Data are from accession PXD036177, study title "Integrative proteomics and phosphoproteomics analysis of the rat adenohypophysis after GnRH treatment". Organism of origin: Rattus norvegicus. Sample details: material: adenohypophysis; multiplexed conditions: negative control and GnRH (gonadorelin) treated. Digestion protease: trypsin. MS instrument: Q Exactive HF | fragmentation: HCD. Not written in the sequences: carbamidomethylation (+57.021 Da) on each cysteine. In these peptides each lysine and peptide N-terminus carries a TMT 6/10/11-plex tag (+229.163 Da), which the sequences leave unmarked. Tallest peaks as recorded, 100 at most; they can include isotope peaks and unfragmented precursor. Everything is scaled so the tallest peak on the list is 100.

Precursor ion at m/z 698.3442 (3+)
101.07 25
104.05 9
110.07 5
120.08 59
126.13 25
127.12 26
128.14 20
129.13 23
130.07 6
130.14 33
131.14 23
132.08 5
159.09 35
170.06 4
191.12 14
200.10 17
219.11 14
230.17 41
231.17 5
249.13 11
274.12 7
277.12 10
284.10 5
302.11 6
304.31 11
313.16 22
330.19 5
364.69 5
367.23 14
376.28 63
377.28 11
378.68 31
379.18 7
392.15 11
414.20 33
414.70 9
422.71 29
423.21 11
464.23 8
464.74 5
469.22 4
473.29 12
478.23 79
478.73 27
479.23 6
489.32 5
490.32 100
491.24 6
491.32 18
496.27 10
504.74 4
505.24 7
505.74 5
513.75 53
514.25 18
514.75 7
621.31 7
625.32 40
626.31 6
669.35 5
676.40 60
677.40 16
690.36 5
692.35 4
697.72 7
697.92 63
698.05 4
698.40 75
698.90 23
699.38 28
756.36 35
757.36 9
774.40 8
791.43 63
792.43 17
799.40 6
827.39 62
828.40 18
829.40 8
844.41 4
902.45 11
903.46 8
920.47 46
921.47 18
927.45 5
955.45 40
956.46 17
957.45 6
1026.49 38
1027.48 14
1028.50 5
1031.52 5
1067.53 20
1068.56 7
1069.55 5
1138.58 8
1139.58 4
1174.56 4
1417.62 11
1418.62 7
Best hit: HEEMAQAFEDWNK - secure
PTMs: only the fixed ones | Monoisotopic mass: 2092.0090 Da | Intensity explained: 80% | Order taken from the database: none
Interpreted peaks: imm Q 101.07, imm M 104.05, imm H 110.07, imm F 120.08, tag reporter 126.13, tag reporter 127.12, tag reporter 128.14, tag reporter 129.13, tag reporter 130.14, tag reporter 131.14, imm W 159.09, internal AF-CO 191.12, internal AQ 200.10, internal AF 219.11, cleaved tag 230.17, cleaved tag iso1 231.17, internal FE-CO 249.13, internal DW-CO 274.12, internal FE 277.12, internal DW 302.11, b3^2 313.16, y3-NH3^2 330.19, b1 367.23, y1 376.28, y1 iso1 377.28, b4^2 378.68, b4^2 iso1 379.18, internal FED 392.15, b5^2 414.20, b5^2 iso1 414.70, b6-H2O^2 469.22, y2-NH3 473.29, b6^2 478.23, b6^2 iso1 478.73, b6^2 iso2 479.23, y2 490.32, y2 iso1 491.32, b2 496.27, b7-H2O^2 504.74, b7-NH3^2 505.24, b7-NH3^2 iso1 505.74, b7^2 513.75, b7^2 iso1 514.25, b7^2 iso2 514.75, b3 625.32, b3 iso1 626.31, y3 676.40, y3 iso1 677.40, p-H2O^3 692.35, b4 756.36, b4 iso1 757.36, y4-NH3 774.40, y4 791.43, y4 iso1 792.43, a5 799.40, b5 827.39, b5 iso1 828.40, b5 iso2 829.40, y5-H2O 902.45, y5-H2O iso1 903.46, y5 920.47, y5 iso1 921.47, b6 955.45, b6 iso1 956.46, b7 1026.49, y6 1067.53, y7 1138.58, y7 iso1 1139.58, b10 1417.62, b10 iso1 1418.62